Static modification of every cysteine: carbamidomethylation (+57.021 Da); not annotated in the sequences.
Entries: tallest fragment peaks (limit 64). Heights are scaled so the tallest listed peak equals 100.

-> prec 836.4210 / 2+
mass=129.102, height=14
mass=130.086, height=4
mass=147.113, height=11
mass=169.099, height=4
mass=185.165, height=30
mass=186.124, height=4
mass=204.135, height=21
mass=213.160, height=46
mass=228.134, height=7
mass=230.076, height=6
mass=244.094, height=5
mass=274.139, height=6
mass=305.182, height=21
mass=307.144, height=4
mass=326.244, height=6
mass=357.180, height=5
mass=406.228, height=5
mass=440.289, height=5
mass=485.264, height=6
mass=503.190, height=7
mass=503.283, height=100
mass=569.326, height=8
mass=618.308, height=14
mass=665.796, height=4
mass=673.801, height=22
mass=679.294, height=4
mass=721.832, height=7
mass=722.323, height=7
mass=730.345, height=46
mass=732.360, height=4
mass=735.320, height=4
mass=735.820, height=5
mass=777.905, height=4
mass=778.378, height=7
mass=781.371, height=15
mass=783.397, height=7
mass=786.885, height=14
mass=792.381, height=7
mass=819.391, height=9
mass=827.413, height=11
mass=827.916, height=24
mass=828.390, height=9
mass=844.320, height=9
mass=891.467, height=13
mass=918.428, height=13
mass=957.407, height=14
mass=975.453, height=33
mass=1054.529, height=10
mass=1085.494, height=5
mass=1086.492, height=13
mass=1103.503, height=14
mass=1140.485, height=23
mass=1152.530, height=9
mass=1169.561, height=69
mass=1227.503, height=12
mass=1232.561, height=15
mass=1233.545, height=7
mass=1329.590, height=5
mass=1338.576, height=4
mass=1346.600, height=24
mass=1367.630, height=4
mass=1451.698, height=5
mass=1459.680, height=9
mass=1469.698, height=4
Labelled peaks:
147.113 → y1 +K
204.135 → y2 +G
305.182 → y3 +T
406.228 → y4 +T
503.283 → y5 +P
618.308 → y6 +D
781.371 → y7 +Y
918.428 → y8 +H
975.453 → y9 +G
1103.503 → y10 +Q
1232.561 → y11 +E
1346.600 → y12 +N
673.801 → y12^2
1459.680 → y13 +L
730.345 → y13^2
786.885 → y14^2 +L
213.160 → b2 +VL
326.244 → b3 +L
440.289 → b4 +N
569.326 → b5 +E
891.467 → b8 +QGH
1054.529 → b9 +Y
1169.561 → b10 +D
129.102 → y1-18
130.086 → y1-17
186.124 → y2-18
1085.494 → y10-18
1086.492 → y10-17
721.832 → y13-17^2
778.378 → y14-17^2
1152.530 → b10-17
185.165 → a2
827.413 → prec-18^2
827.916 → prec-17^2
228.134 → int LN
244.094 → int NE
Assignment: VLLNEQGHYDPTTGK (confidence 0.99)
PTMs: none
Elemental formula: C73H114N20O25
Monoisotopic mass: 1670.8264 Da
Intensity explained: 78%
Backbone bonds with an ion: 14 of 14
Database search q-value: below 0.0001
Residues the ladder does not order: none

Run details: The biological source of the sample is Mus musculus. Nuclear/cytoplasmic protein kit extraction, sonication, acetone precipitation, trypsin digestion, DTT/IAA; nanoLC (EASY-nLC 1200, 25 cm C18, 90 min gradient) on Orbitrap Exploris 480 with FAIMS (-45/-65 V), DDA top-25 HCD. Experimental condition: material: primary myoblasts; genotype: floxed control (Tnf flox); time: 2 days differentiation; extract: nuclear protein fraction. The enzyme used for digestion was trypsin. Setup: Orbitrap Exploris 480, HCD.